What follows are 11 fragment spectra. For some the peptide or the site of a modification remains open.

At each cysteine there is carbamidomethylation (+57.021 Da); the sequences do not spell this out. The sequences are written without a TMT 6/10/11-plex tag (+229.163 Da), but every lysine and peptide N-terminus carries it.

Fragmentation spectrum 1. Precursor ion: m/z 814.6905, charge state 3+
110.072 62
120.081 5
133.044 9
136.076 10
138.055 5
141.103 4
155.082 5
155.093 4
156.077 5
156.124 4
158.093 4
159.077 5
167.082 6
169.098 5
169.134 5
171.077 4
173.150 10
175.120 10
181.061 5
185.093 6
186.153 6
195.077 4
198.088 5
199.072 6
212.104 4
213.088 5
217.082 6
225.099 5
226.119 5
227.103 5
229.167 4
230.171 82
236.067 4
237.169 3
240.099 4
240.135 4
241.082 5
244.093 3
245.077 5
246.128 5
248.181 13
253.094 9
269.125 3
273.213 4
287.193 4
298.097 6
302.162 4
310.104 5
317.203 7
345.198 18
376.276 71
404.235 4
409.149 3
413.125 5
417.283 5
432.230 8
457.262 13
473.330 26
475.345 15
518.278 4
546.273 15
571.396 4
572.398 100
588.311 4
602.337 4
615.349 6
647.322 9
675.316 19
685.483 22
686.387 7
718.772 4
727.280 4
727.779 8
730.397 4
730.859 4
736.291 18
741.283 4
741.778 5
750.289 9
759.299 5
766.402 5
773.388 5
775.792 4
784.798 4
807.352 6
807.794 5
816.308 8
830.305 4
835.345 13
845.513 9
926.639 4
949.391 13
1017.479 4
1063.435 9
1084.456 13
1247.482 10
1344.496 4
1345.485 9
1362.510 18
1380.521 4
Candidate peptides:
1. DSNECNNS[+79.9663]DDHCLPVK | 0.99
PTMs: phosphorylation on S8 | Formula: C89[13C]8H155N26[15N]2O39PS2 | Calculated mass: 2441.0394 Da | Precursor mass error: +4.2 ppm | Protein match: Constitutive coactivator of PPAR-gamma-like protein 2 (Fam120c, Q8C3F2) | Measured neutral mass: 2441.050 Da | Stretches of unproven order: S8-H11
Assignments: 110.072 imm. H; 133.044 imm. C(cam); 225.099 internal-DH-CO; 230.171 intact tag; 244.093 internal-NE; 253.094 internal-DH; 298.097 internal-HC; 317.203 a1+; 345.198 b1+; 376.276 y1+; 404.235 a2+; 413.125 internal-DHC; 432.230 b2+; 475.345 y2+; 518.278 a3+; 546.273 b3+; 572.398 y3+; 647.322 a4+; 675.316 b4+; 685.483 y4+; 750.289 b11-H3PO4++; 807.352 a5+; 830.305 b12-H3PO4++; 835.345 b5+; 845.513 y5+; 949.391 b6+; 1063.435 b7+; 1247.482 b9-H3PO4+; 1362.510 b10-H3PO4+

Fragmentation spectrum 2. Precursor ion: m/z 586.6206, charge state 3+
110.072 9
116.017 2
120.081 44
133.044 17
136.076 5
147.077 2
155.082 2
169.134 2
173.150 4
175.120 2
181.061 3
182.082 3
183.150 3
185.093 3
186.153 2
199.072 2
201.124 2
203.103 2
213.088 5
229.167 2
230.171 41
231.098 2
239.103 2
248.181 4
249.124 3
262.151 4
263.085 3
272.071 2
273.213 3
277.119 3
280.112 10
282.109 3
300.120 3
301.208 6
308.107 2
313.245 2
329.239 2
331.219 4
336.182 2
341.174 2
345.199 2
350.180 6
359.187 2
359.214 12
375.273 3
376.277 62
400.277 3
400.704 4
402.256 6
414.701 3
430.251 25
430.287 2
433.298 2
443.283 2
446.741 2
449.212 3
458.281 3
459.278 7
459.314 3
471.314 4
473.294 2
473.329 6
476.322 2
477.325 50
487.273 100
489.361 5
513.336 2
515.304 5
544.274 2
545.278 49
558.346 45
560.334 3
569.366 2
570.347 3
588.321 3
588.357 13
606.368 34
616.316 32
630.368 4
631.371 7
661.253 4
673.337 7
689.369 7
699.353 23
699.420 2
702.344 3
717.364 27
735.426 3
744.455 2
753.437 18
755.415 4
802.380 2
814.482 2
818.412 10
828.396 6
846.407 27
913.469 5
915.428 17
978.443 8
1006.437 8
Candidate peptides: not identified
Measured neutral mass: 1756.840 Da

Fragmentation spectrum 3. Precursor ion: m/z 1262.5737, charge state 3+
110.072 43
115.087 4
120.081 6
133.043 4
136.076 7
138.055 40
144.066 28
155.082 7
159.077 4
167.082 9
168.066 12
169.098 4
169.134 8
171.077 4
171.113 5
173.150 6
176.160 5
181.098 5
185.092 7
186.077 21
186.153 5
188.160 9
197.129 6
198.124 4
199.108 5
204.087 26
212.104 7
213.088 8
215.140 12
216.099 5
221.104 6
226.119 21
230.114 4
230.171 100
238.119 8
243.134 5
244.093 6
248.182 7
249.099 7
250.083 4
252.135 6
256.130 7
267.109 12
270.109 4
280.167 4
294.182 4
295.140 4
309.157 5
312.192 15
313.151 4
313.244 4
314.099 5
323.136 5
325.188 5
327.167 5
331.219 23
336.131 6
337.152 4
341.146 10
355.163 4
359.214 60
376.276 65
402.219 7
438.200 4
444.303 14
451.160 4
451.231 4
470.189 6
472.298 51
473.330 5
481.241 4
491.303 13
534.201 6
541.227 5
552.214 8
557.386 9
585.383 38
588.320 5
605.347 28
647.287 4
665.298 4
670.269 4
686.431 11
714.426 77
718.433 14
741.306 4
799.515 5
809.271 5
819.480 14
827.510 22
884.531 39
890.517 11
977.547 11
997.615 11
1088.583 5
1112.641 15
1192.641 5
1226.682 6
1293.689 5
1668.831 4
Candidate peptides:
1. ELLELGIDNEDS[+79.9663]EHENDDDTSQSATLNDK picked at isotope +1 | 0.95
PTMs: phosphorylation on S12 | Formula: C146[13C]8H245N38[15N]2O68P | Calculated mass: 3783.6890 Da | Protein match: E3 ubiquitin-protein ligase UBR5 (Ubr5, Q80TP3) | Measured neutral mass: 3784.699 Da (M+1 peak) | Stretches of unproven order: E10-D19, S21-Q22
Assignments: 110.072 imm. H; 159.077 internal-SA; 171.113 internal-LG; 197.129 internal-TL-H2O; 215.140 internal-TL; 216.099 internal-SQ; 230.171 intact tag; 243.134 internal-LE; 244.093 internal-NE; 249.099 internal-EH-H2O; 267.109 internal-EH; 331.219 a1+; 359.214 b1+; 376.276 y1+; 444.303 a2+; 472.298 b2+; 491.303 y2+; 557.386 a3+; 585.383 b3+; 588.320 y3-NH3+; 605.347 y3+; 686.431 a4+; 714.426 b4+; 718.433 y4+; 799.515 a5+; 819.480 y5+; 827.510 b5+; 884.531 b6+; 890.517 y6+; 977.547 y7+; 997.615 b7+; 1088.583 y8-NH3+; 1112.641 b8+; 1192.641 y9+; 1226.682 b9+; 1293.689 y10+; 1668.831 b13-H3PO4+

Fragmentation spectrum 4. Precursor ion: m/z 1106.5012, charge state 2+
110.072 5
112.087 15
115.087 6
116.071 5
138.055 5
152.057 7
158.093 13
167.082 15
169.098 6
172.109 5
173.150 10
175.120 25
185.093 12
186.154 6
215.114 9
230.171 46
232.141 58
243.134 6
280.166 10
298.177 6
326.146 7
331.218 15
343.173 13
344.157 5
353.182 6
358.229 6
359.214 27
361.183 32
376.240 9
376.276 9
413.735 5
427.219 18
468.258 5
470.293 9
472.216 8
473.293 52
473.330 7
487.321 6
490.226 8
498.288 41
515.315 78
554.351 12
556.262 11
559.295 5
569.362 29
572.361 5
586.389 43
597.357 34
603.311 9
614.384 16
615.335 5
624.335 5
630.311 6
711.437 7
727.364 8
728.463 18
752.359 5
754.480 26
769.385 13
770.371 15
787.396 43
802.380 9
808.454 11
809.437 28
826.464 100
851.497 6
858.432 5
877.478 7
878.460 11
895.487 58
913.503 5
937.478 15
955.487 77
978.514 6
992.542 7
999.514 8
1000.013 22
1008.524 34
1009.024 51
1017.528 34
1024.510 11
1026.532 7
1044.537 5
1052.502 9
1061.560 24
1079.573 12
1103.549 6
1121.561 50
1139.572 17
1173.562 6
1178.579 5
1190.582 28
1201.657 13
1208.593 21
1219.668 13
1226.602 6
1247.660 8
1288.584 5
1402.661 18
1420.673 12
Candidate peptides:
1. ERVPDS[+79.9663]PS[+79.9663]PAPSLEEGR | 0.98
PTMs: phosphorylation on S6 and phosphorylation on S8 | Formula: C84[13C]4H145N24[15N]O37P2 | Calculated mass: 2210.9813 Da | Precursor mass error: +3.0 ppm | Protein match: Dachshund homolog 1 (Dach1, Q9QYB2) | Measured neutral mass: 2210.988 Da | Stretches of unproven order: S6-S8, P11-S12
Assignments: 112.087 imm. R-NH3; 158.093 y1-NH3+; 167.082 internal-PS-H2O; 169.098 internal-PA; 175.120 y1+; 185.093 internal-PS; 215.114 y2-NH3+; 230.171 intact tag; 232.141 y2+; 243.134 internal-LE; 280.166 internal-PSL-H2O; 298.177 internal-PSL; 331.218 a1+; 343.173 y3-H2O+; 344.157 y3-NH3+; 353.182 internal-PAPS; 359.214 b1+; 361.183 y3+; 427.219 internal-PSLE; 468.258 internal-RVPD; 472.216 y4-H2O+; 487.321 a2+; 490.226 y4+; 498.288 b2-NH3+; 515.315 b2+; 556.262 internal-PSLEE; 586.389 a3+; 597.357 b3-NH3+; 603.311 y5+; 614.384 b3+; 711.437 b4+; 769.385 y7-H2O+; 770.371 y7-NH3+; 787.396 y7+; 808.454 b5-H2O+; 809.437 b5-NH3+; 826.464 b5+; 858.432 y8+; 895.487 b6-H3PO4+; 937.478 y9-H2O+; 955.487 y9+; 992.542 b7-H3PO4+; 1024.510 y10-H3PO4+; 1121.561 y11-H3PO4+

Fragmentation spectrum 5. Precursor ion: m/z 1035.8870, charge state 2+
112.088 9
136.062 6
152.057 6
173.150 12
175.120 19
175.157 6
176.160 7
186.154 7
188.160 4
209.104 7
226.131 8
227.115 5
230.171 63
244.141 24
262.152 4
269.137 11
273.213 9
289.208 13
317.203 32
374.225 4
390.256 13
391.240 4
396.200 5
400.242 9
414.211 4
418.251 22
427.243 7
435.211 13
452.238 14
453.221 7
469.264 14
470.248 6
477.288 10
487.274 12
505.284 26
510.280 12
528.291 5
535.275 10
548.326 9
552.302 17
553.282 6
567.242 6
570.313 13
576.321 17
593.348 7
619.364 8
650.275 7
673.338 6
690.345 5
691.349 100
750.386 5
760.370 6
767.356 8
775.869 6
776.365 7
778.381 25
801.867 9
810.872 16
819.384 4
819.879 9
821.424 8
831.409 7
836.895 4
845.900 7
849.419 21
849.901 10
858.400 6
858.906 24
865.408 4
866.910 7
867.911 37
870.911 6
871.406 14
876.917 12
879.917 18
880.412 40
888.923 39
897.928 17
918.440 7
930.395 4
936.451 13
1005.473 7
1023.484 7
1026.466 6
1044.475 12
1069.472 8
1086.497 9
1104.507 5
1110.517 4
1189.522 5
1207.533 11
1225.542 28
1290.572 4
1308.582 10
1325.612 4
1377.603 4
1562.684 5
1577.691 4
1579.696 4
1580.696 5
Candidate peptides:
1. STSADSASSSDT[+79.9663]S[+79.9663]RS[+79.9663]R | 0.95
PTMs: phosphorylation on T12, phosphorylation on S13 and phosphorylation on S15 | Formula: C66[13C]4H123N23[15N]O42P3 | Calculated mass: 2069.7544 Da | Precursor mass error: +2.4 ppm | Protein match: Serine/arginine repetitive matrix protein 2 (Srrm2, Q8BTI8) | Measured neutral mass: 2069.759 Da | Stretches of unproven order: T12-S15
Assignments: 112.088 imm. R-NH3; 175.120 y1+; 230.171 intact tag; 244.141 y2-H3PO4+; 289.208 a1+; 317.203 b1+; 390.256 a2+; 400.242 b2-H2O+; 418.251 b2+; 477.288 a3+; 487.274 b3-H2O+; 505.284 b3+; 548.326 a4+; 567.242 y4-H3PO4+; 576.321 b4+; 673.338 b5-H2O+; 691.349 b5+; 750.386 a6+; 760.370 b6-H2O+; 778.381 b6+; 821.424 a7+; 831.409 b7-H2O+; 849.419 b7+; 918.440 b8-H2O+; 936.451 b8+; 1005.473 b9-H2O+; 1023.484 b9+; 1110.517 b10+; 1207.533 b11-H2O+; 1225.542 b11+; 1308.582 b12-H3PO4+

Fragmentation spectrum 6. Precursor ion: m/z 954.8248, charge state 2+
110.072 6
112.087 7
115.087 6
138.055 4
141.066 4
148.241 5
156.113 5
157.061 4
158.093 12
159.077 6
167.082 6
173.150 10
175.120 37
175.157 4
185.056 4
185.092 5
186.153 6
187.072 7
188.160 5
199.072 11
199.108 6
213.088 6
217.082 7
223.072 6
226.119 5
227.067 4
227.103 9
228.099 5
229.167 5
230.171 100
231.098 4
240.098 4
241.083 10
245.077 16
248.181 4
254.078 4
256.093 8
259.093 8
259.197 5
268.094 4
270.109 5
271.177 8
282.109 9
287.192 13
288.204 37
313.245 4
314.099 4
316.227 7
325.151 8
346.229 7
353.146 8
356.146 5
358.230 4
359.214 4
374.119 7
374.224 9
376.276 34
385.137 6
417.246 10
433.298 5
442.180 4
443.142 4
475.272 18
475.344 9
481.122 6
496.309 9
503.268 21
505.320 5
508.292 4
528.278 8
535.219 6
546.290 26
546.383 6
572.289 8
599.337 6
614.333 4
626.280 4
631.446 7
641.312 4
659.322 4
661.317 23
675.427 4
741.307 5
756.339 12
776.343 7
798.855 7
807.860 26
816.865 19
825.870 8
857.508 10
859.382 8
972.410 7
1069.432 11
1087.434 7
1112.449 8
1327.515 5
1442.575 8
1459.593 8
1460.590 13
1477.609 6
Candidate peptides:
1. GSES[+79.9663]S[+79.9663]DT[+79.9663]DDEELR | 0.99
PTMs: phosphorylation on S4, phosphorylation on S5 and phosphorylation on T7 | Formula: C62[13C]4H109N17[15N]O41P3 | Calculated mass: 1907.6315 Da | Precursor mass error: +1.9 ppm | Protein match: Arginine/serine-rich protein PNISR (Pnisr, A2AJT4) | Measured neutral mass: 1907.635 Da | Stretches of unproven order: S4-T7
Assignments: 112.087 imm. R-NH3; 158.093 y1-NH3+; 175.120 y1+; 230.171 intact tag; 259.197 a1+; 271.177 y2-NH3+; 287.192 b1+; 288.204 y2+; 346.229 a2+; 374.119 internal-DEE; 374.224 b2+; 417.246 y3+; 475.272 a3+; 503.268 b3+; 528.278 y4-H2O+; 546.290 y4+; 572.289 b4-H3PO4+; 661.317 y5+; 776.343 y6+; 859.382 y7-H3PO4+

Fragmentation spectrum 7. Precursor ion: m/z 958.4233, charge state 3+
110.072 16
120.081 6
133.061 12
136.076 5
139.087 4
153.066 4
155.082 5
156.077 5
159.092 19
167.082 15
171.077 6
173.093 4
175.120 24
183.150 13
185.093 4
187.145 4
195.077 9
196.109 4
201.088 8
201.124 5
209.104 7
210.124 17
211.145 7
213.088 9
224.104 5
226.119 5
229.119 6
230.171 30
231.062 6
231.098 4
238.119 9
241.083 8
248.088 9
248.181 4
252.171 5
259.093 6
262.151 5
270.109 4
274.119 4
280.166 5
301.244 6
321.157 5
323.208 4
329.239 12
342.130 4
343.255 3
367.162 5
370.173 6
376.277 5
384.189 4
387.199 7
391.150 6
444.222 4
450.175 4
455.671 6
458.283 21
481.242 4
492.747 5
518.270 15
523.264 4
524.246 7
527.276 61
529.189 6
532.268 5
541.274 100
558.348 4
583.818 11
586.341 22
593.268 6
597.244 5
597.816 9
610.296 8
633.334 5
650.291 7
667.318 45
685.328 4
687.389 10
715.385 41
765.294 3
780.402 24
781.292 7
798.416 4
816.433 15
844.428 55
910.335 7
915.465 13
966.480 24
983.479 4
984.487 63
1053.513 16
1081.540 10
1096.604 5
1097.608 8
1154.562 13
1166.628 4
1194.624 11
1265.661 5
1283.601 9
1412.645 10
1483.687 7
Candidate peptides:
1. VEQEEAS[+79.9663]PLAEETSWLGS[+79.9663]PGPDR | 0.99
PTMs: phosphorylation on S7 and phosphorylation on S18 | Formula: C114[13C]4H184N29[15N]O49P2 | Calculated mass: 2872.2408 Da | Precursor mass error: +2.5 ppm | Measured neutral mass: 2872.248 Da | Stretches of unproven order: S7-L16, G17-S18, P21-D22
Assignments: 155.082 internal-PG; 159.092 imm. W; 173.093 internal-EA-CO; 175.120 y1+; 183.150 internal-PL-CO; 185.093 internal-PD-CO; 201.088 internal-EA; 211.145 internal-PL; 213.088 internal-PD; 230.171 intact tag; 231.098 internal-ET; 241.083 internal-EE-H2O; 259.093 internal-EE; 270.109 internal-GPD; 274.119 internal-SW; 301.244 a1+; 329.239 b1+; 367.162 internal-PGPD; 370.173 y3-NH3+; 387.199 y3+; 444.222 y4+; 458.283 b2+; 523.264 y5-H2O+; 524.246 y5-NH3+; 541.274 y5+; 558.348 a3+; 586.341 b3+; 610.296 y6-H3PO4+; 667.318 y7-H3PO4+; 687.389 a4+; 715.385 b4+; 765.294 y7+; 780.402 y8-H3PO4+; 816.433 a5+; 844.428 b5+; 915.465 b6+; 966.480 y9-H3PO4+; 984.487 b7-H3PO4+; 1053.513 y10-H3PO4+; 1081.540 b8-H3PO4+; 1154.562 y11-H3PO4+; 1194.624 b9-H3PO4+; 1265.661 b10-H3PO4+; 1283.601 y12-H3PO4+; 1412.645 y13-H3PO4+; 1483.687 y14-H3PO4+

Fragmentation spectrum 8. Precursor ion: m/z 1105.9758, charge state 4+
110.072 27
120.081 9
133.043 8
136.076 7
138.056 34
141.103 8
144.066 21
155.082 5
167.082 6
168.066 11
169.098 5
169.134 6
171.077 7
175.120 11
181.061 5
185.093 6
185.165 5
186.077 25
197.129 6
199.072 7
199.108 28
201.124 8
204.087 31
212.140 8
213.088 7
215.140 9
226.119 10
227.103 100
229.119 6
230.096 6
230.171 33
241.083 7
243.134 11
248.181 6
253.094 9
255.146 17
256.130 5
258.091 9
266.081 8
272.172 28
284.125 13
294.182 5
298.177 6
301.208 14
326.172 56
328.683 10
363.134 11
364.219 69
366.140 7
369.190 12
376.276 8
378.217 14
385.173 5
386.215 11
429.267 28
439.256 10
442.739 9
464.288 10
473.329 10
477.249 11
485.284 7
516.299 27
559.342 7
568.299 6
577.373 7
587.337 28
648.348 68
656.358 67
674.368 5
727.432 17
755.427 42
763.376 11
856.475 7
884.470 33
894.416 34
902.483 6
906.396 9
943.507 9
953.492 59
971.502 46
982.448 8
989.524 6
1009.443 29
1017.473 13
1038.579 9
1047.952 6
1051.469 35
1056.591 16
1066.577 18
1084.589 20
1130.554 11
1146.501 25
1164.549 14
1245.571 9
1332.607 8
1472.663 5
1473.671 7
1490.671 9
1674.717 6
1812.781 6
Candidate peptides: none found
Measured neutral mass: 4419.874 Da

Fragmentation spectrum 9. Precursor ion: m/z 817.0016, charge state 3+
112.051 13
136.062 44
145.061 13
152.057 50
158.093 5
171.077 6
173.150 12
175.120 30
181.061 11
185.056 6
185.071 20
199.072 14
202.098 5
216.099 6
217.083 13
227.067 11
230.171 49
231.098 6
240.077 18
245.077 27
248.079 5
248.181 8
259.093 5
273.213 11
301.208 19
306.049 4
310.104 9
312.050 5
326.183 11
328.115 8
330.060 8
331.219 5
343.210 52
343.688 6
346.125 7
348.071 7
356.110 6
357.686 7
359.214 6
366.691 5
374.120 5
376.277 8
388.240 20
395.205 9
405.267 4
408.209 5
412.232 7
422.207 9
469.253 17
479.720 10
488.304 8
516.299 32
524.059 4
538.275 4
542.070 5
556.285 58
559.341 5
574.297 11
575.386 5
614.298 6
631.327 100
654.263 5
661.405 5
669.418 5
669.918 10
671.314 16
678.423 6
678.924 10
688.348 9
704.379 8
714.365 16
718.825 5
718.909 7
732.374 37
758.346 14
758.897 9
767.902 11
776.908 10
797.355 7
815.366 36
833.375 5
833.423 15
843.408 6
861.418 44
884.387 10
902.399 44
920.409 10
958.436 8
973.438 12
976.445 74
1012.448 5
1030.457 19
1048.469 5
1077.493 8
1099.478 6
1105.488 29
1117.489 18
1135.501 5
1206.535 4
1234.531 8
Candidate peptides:
1. ASQDTEDEESGASGSDSGS[+79.9663]PAR | 0.99
PTMs: phosphorylation on S19 | Formula: C88[13C]4H147N27[15N]O48P | Calculated mass: 2447.9765 Da | Precursor mass error: +2.7 ppm | Protein match: Protein CASC3 (Casc3, Q8K3W3) | Measured neutral mass: 2447.983 Da | Stretches of unproven order: S10-D16, S17-S19, P20-A21
Assignments: 145.061 internal-SG; 158.093 y1-NH3+; 175.120 y1+; 199.072 internal-DT-H2O; 216.099 internal-SQ; 217.083 internal-DT; 227.067 internal-ED-H2O; 230.171 intact tag; 231.098 internal-TE; 245.077 internal-ED; 259.093 internal-EE; 273.213 a1+; 301.208 b1+; 326.183 y3-NH3+; 328.115 internal-DTE-H2O; 343.210 y3+; 346.125 internal-DTE; 356.110 internal-EDE-H2O; 374.120 internal-EDE; 388.240 b2+; 412.232 y4-H3PO4+; 469.253 y5-H3PO4+; 488.304 a3+; 516.299 b3+; 556.285 y6-H3PO4+; 614.298 b4-NH3+; 631.327 b4+; 654.263 y6+; 671.314 y7-H3PO4+; 704.379 a5+; 714.365 b5-H2O+; 732.374 b5+; 758.346 y8-H3PO4+; 815.366 y9-H3PO4+; 833.423 a6+; 843.408 b6-H2O+; 861.418 b6+; 902.399 y10-H3PO4+; 958.436 b7-H2O+; 973.438 y11-H3PO4+; 976.445 b7+; 1030.457 y12-H3PO4+; 1077.493 a8+; 1105.488 b8+; 1117.489 y13-H3PO4+; 1206.535 a9+; 1234.531 b9+

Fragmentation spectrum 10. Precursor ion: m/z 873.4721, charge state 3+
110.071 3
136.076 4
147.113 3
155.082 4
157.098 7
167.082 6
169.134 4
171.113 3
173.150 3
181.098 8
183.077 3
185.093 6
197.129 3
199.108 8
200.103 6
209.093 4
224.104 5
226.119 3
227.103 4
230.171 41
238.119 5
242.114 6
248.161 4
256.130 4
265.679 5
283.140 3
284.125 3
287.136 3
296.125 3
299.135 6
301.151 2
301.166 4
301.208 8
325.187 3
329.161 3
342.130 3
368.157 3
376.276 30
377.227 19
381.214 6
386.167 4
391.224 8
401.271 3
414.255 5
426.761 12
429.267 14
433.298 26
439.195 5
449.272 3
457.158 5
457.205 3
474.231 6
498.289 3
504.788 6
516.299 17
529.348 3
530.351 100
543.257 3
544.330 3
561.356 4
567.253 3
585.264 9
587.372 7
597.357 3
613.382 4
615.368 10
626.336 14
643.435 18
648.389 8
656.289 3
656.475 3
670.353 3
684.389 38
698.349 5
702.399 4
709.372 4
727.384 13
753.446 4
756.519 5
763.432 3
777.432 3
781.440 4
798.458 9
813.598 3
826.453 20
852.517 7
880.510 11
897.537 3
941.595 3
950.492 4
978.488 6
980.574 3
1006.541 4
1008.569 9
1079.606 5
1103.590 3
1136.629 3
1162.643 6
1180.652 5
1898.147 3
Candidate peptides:
1. AQSVS[+79.9663]PVQATPSGGSAQLLPGK | 0.99
PTMs: phosphorylation on S5 | Formula: C105[13C]8H191N28[15N]2O38P | Calculated mass: 2617.3882 Da | Precursor mass error: +2.4 ppm | Protein match: Protein capicua homolog (Cic, Q924A2) | Measured neutral mass: 2617.394 Da | Stretches of unproven order: S5-V7, Q8-Q17
Assignments: 155.082 internal-PG; 157.098 internal-PS-CO; 167.082 internal-PS-H2O; 169.134 internal-PV-CO; 171.113 internal-TP-CO; 181.098 internal-TP-H2O; 185.093 internal-PS; 197.129 internal-PV; 199.108 internal-TP; 200.103 internal-QA; 224.104 internal-PSG-H2O; 230.171 intact tag; 242.114 internal-PSG; 265.679 y3++; 283.140 internal-QAT-H2O; 287.136 internal-SAQ; 299.135 internal-PSGG; 301.151 internal-QAT; 301.208 b1+; 325.187 internal-PVQ; 376.276 y1+; 386.167 internal-PSGGS; 401.271 a2+; 429.267 b2+; 433.298 y2+; 457.205 internal-PSGGSA; 498.289 b3-H2O+; 516.299 b3+; 530.351 y3+; 587.372 a4+; 597.357 b4-H2O+; 615.368 b4+; 643.435 y4+; 684.389 b5-H3PO4+; 756.519 y5+; 781.440 b6-H3PO4+; 880.510 b7-H3PO4+; 950.492 a7+; 978.488 b7+; 1008.569 b8-H3PO4+; 1079.606 b9-H3PO4+; 1180.652 b10-H3PO4+

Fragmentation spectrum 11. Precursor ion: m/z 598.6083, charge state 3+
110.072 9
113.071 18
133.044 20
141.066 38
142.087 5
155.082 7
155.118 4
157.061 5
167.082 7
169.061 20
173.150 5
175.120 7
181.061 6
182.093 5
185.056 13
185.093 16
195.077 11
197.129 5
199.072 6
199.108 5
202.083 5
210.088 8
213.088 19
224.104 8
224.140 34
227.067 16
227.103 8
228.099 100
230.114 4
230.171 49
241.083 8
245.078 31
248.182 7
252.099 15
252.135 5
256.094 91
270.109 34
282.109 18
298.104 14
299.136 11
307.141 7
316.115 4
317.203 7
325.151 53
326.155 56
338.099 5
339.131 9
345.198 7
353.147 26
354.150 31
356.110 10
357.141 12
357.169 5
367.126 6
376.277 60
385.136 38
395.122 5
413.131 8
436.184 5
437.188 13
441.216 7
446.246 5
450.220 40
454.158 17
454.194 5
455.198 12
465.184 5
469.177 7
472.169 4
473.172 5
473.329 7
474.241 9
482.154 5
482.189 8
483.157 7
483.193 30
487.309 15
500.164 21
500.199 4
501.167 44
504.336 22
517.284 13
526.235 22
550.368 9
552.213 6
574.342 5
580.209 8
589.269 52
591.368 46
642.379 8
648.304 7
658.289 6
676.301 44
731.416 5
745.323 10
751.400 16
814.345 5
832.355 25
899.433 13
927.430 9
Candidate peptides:
1. DEDSSS[+79.9663]LCSQK | 0.60
2. DEDSS[+79.9663]SLCSQK | 0.35
Protein match: Dedicator of cytokinesis protein 11 (Dock11, A2AF47) | Measured neutral mass: 1792.803 Da
Assignments for the leading candidate: 133.044 imm. C(cam); 230.171 intact tag; 317.203 a1+; 345.198 b1+; 376.277 y1+; 446.246 a2+; 474.241 b2+; 487.309 y2-NH3+; 504.336 y2+; 574.342 y3-NH3+; 589.269 b3+; 591.368 y3+; 648.304 a4+; 658.289 b4-H2O+; 676.301 b4+; 745.323 b5-H2O+; 751.400 y4+; 832.355 b6-H3PO4+

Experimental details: This sample is of Mus musculus origin. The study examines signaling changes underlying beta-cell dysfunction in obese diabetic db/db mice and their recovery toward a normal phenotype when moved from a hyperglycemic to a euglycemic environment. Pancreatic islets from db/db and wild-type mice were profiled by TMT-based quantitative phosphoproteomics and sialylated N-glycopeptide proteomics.